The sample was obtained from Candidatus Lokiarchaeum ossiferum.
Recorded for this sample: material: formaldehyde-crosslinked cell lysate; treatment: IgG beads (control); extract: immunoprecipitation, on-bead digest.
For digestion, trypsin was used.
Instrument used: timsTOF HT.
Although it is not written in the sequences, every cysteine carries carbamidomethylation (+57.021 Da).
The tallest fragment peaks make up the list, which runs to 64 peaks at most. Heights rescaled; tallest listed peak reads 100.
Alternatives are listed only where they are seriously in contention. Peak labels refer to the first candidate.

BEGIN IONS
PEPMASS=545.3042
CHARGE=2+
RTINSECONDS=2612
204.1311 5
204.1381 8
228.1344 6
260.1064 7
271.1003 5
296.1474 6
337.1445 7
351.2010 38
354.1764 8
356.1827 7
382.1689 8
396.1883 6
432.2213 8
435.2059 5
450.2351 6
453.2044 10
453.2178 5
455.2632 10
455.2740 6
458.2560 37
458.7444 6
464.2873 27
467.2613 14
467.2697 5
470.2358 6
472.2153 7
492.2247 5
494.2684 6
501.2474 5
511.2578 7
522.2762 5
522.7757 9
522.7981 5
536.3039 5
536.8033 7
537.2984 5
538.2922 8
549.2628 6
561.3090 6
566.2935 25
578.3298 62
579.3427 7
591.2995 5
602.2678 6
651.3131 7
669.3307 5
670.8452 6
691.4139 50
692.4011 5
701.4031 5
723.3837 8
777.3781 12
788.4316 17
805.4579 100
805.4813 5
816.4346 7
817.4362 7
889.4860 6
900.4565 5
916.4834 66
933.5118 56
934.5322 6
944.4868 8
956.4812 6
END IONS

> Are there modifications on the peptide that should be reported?
The answer is no.

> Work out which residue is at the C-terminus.
That is lysine (K).

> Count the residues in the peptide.
Number of residues: 10.

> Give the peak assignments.
351.2010 is y3 | 464.2873 is y4 | 578.3298 is y5 | 691.4139 is y6 | 805.4579 is y7 | 933.5118 is y8 | 467.2613 is y8(2+) | 561.3090 is y5-17 | 788.4316 is y7-17 | 916.4834 is y8-17 | 458.7444 is y8-17(2+) | 382.1689 is b4-17 | 494.2684 is b5-18 | 536.3039 is precursor-18(2+) | 228.1344 is int. VQ | 432.2213 is int. NLFG | 455.2632 is int. VQNL | 470.2358 is int. QNLN | 536.8033 is precursor-18(2+) isotope

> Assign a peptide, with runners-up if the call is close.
{"GVQNLNLFGK": "99%"}

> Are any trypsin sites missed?
None.

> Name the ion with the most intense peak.
Peak m/z 805.4579 -> y7: the last 7 residues (NLNLFGK), charge 1+.

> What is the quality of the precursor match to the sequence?
The computed m/z is 545.3062; the error is therefore -3.7 ppm.

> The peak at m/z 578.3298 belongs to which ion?
The peak at m/z 578.3298 is y5: the last 5 residues (NLFGK), charge 1+.